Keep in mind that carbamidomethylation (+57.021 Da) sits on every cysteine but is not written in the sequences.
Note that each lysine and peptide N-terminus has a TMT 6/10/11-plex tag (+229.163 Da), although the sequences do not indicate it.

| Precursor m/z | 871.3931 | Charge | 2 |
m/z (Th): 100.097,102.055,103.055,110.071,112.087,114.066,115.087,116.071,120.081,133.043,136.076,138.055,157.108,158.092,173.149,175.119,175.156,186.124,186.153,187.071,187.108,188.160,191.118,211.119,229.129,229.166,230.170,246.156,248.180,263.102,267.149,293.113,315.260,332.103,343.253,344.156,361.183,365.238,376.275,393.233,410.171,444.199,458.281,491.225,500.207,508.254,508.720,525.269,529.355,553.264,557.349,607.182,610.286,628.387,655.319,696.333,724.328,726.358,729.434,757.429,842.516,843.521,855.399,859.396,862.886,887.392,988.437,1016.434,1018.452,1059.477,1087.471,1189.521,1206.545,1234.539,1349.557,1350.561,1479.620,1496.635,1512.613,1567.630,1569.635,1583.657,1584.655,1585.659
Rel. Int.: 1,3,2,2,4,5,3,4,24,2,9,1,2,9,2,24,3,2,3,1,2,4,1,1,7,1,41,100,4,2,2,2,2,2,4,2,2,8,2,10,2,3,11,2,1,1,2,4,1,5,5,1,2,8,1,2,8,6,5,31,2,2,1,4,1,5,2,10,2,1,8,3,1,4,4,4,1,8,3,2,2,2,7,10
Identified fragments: 175.119 y_1, 246.156 y_2, 361.183 y_3, 508.254 y_4, 655.319 y_5, 726.358 y_6, 855.399 y_7, 1189.521 y_10, 1349.557 y_11, 393.233 b_1, 553.264 b_2, 610.286 b_3, 724.328 b_4, 887.392 b_5, 1016.434 b_6, 1087.471 b_7, 1234.539 b_8, 1496.635 b_10, 157.108 y_1-18, 158.092 y_1-17, 229.129 y_2-17, 344.156 y_3-17, 491.225 y_4-17, 1479.620 b_10-17, 365.238 a_1, 525.269 a_2, 696.333 a_4, 859.396 a_5, 988.437 a_6, 1059.477 a_7, 1206.545 a_8, 862.886 p-17(2+), 187.071 DA internal, 263.102 FD internal, 293.113 YE internal, 332.103 CGN internal, 410.171 FFD internal, 102.055 imm E, 112.087 imm R-17, 120.081 imm F, 133.043 imm C(cam), 136.076 imm Y, 230.170 tag ion, 1350.561 y_11+i
ID: YCGNYEAFFDAR
Certainty: very high
Alternative assignments: none close
Modified residues: only the fixed ones; Elemental formula: C76[13C]4H109N18[15N]O23S; From protein: SH3 domain-binding glutamic acid-rich-like protein 1 (SH3BGRL, A0A669F260); Location: 73-84

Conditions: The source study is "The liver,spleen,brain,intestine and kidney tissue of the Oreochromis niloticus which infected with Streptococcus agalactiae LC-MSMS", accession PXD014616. Species of origin: Oreochromis niloticus niloticus. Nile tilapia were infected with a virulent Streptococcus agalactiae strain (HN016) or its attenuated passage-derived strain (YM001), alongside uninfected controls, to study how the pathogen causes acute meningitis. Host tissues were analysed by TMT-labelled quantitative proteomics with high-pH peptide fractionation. Conditions of this sample: fraction: 10. The protease here was trypsin. Note that the data were acquired on Q Exactive with HCD fragmentation.